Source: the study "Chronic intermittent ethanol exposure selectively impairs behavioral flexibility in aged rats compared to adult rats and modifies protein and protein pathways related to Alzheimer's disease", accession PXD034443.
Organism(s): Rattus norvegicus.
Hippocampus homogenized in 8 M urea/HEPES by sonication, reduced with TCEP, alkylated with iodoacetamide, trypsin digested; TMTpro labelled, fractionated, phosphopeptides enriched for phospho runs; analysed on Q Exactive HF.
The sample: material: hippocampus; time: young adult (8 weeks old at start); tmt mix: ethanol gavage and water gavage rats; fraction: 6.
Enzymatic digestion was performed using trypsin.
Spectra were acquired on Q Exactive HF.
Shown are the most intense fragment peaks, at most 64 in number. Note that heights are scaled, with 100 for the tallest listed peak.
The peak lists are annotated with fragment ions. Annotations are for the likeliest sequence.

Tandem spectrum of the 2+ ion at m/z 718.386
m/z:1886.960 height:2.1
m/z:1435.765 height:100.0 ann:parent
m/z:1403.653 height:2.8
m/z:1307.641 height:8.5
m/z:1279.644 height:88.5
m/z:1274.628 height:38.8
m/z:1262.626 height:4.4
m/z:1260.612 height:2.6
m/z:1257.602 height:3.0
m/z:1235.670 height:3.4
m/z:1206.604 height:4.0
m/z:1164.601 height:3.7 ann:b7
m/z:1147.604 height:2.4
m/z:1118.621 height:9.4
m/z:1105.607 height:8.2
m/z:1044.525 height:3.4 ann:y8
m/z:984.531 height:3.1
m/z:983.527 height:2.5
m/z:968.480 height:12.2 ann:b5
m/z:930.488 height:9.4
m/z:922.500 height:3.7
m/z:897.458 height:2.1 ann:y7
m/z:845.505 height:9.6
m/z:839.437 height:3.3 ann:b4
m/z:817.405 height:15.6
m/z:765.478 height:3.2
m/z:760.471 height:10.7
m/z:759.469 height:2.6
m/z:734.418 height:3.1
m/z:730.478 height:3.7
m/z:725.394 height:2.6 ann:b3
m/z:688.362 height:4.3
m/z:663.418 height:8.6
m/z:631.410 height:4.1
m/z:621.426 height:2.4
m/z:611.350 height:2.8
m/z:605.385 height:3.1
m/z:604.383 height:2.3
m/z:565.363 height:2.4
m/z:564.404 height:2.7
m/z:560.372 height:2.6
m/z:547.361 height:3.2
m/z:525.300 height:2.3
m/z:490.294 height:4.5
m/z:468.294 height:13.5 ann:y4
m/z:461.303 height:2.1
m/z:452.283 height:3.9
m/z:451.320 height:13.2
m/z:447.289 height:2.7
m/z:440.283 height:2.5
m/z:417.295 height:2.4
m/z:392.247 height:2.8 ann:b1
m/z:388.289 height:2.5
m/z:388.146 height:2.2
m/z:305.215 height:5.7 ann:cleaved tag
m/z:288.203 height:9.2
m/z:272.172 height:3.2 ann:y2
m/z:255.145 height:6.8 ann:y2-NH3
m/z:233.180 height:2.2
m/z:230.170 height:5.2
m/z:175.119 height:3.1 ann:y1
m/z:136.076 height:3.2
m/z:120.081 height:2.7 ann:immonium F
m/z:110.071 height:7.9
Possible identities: {"(tmtpro)-SFWNEPVPR": "probable, 90%"}
Bond coverage: 7 of 8 | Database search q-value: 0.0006 | Order taken from the database: P6-V7